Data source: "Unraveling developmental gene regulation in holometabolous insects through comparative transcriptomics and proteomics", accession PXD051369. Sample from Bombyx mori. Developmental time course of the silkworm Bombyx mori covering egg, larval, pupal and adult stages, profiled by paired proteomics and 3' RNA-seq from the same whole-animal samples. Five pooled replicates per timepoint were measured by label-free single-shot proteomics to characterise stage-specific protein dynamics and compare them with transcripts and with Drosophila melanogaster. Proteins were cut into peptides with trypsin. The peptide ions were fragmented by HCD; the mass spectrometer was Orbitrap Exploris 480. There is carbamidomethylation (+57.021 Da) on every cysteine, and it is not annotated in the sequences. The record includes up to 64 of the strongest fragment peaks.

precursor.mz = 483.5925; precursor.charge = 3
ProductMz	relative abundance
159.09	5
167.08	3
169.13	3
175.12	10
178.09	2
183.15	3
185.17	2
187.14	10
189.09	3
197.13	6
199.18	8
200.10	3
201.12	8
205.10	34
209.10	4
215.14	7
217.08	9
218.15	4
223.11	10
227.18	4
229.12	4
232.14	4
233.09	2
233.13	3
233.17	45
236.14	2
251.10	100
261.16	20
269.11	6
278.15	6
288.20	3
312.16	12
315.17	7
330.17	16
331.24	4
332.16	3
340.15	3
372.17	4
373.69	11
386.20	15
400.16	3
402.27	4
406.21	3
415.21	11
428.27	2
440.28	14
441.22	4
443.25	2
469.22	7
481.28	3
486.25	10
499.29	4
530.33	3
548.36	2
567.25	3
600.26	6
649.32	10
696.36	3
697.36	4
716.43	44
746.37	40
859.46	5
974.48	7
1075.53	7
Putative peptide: FLLTDLPYAHMK (0.99)
PTMs: none; Precursor error: +1.6 ppm; Matched intensity: 37%; Cleavages seen: 9 of 11; Precursor neutral mass: 1447.756 Da
Ion assignments:
233.17 → a2
261.16 → b2
278.15 → y2
312.16 → int LTD-H2O
330.17 → int LTD
332.16 → int PYA
340.15 → int AHM
372.17 → int YAH
373.69 → y6++
415.21 → y3
443.25 → int LLTD
469.22 → y4-NH3
486.25 → y4
600.26 → int PYAHM
649.32 → y5
746.37 → y6
859.46 → y7
974.48 → y8
1075.53 → y9